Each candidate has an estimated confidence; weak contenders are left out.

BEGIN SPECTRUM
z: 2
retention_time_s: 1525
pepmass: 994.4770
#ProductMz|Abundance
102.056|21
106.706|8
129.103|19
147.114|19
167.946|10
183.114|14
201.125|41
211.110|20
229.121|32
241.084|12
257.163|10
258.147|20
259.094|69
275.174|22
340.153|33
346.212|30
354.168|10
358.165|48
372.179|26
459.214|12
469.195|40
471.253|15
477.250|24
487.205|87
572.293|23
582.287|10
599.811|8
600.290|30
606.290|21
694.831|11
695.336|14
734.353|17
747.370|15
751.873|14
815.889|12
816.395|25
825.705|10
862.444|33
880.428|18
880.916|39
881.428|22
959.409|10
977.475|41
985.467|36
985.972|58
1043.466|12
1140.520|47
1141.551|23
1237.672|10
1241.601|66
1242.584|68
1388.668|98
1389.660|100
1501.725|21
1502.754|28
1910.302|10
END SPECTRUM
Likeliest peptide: EVEEIFTYDKQEMAQK - 99%
PTMs: none; Monoisotopic mass: 1986.9245 Da; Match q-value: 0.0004; Protein match: sulfate adenylyltransferase (SAMN02745219_03055, A0A1M6L4S9); Location: 113-128; Precursor neutral mass: 1986.939 Da; Cleavage: one end was not made by the enzyme; Residues the ladder does not order: E1-V2
Peak labels: y11 isotope = 1389.660; y11 = 1388.668; b4 = 487.205; int(EE) = 259.094; y10 = 1241.601; prec-NH3²⁺ = 985.972; b3 = 358.165; y9 = 1140.520; a2 = 201.125; y8 = 977.475; b4-H2O = 469.195; prec-H2O²⁺ = 985.467; b3-H2O = 340.153; y7 = 862.444; b2 = 229.121; y3 = 346.212; b5 = 600.290; int(EEI) = 372.179; y4 = 477.250; a5 = 572.293; y2 = 275.174; y12 = 1501.725; y5 = 606.290; a1 = 102.056; b2-H2O = 211.110; y2-NH3 = 258.147; y1 = 147.114; y1-H2O = 129.103; y14²⁺ = 880.428; y6 = 734.353; b6 = 747.370; y11²⁺ isotope = 695.336; int(EE-H2O) = 241.084; y13²⁺ = 815.889; y11²⁺ = 694.831; int(EEI-H2O) = 354.168; b5-H2O = 582.287; y2-H2O = 257.163

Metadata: The sample is from Desulfofundulus sp. TPOSR. Sample details: strain: TPOSR (DSM 110707); genome: GCF_011393055.1; material: cells; time: mid-exponential phase. The proteins were cleaved with trypsin. Recorded with HCD fragmentation (instrument: Orbitrap Exploris 480).